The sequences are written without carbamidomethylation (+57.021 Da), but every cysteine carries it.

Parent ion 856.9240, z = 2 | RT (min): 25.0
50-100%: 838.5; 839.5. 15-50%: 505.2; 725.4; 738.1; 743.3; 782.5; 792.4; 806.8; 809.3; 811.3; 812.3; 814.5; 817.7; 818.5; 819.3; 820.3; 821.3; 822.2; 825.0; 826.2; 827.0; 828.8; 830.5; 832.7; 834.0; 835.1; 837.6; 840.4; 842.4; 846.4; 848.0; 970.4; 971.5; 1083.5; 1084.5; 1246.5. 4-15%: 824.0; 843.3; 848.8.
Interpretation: THDLYIQSHISENR
Certainty: very strong
Not ruled out: none close
Modified residues: none
Elemental formula: C73H113N23O25
Share of listed intensity explained: 22%
Protein: Guanine deaminase (Gda, Q9R111)
Position in protein: 232-245
Observed mass: 1711.833 Da
Order not shown by the fragments: T1-H2, D3-L4, S8-I10, S11-R14
Peak labels: 505.2 (y4), 842.4 (y7), 970.4 (y8), 1083.5 (y9), 1246.5 (y10), 738.1 (y12++), 743.3 (b6), 725.4 (b6-H2O), 848.0 (precursor-H2O++), 843.3 (y7 iso1), 971.5 (y8 iso1)

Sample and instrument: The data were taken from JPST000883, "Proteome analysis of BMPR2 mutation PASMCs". The sample is from Mus musculus. Digestion enzyme: trypsin. Source instrument: Orbitrap Fusion ETD. Expect fragment mass errors of up to 0.5 m/z.